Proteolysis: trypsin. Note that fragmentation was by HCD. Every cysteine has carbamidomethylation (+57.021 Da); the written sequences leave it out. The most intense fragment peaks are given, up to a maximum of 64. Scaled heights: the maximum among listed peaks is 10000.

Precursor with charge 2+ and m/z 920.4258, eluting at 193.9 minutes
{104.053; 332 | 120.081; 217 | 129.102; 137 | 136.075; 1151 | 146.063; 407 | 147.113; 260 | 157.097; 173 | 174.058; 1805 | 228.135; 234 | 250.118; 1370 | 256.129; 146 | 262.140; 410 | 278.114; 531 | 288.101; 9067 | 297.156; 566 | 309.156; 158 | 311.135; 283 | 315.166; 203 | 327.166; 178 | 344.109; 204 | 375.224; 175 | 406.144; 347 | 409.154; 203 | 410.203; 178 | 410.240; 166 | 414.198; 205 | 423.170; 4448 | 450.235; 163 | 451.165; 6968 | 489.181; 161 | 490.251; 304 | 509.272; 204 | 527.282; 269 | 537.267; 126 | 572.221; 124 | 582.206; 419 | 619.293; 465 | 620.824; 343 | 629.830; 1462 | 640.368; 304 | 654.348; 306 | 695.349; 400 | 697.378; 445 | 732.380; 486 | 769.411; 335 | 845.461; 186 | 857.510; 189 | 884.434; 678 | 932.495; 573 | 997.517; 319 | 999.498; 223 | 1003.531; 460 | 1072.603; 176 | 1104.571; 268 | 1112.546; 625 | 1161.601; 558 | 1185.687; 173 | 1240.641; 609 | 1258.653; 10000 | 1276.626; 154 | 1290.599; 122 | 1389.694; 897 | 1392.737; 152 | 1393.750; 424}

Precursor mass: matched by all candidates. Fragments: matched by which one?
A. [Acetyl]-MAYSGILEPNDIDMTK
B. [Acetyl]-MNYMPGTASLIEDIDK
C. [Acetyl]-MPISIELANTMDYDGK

(B)

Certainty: firm
Matched peaks:
104.05 immonium M
129.10 y1-H2O
136.08 immonium Y
146.06 a1
147.11 y1
174.06 b1
250.12 internal-NY-CO
256.13 internal-PGT
262.14 y2
278.11 internal-NY
288.10 b2
327.17 internal-PGTA
375.22 y3
409.15 internal-NYM
414.20 internal-PGTAS
423.17 a3
451.17 b3
490.25 y4
527.28 internal-PGTASL
582.21 b4
619.29 y5
620.82 y12-H2O++
629.83 y12++
695.35 y13++
732.38 y6
845.46 y7
932.50 y8
1003.53 y9
1104.57 y10
1161.60 y11
1240.64 y12-H2O
1258.65 y12
1389.69 y13